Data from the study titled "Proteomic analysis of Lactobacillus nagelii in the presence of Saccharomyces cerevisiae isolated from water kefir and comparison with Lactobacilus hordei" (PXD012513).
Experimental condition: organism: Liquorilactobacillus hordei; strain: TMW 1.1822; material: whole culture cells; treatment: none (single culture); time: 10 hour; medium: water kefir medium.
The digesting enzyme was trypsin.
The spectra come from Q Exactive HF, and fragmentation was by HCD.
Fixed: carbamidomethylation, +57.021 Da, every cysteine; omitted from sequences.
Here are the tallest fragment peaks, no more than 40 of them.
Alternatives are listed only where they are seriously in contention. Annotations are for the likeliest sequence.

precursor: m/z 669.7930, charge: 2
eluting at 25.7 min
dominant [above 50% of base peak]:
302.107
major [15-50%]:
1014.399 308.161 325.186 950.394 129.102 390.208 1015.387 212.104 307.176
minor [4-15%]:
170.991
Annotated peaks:
390.208 → y4
1014.399 → y9
212.104 → b2
325.186 → b3
950.394 → y9-CH4SO
307.176 → b3-H2O
308.161 → b3-NH3
Putative IDs:
  NPIQM[+15.9949]M[+15.9949]SDSGAR (good)
PTMs: oxidation on M5 and oxidation on M6
Elemental formula: C51H87N17O21S2
Calculated mass: 1337.5704 Da
Backbone bonds with an ion: 3 of 11
Order taken from the database: N1-P2, Q4-D8, S9-R12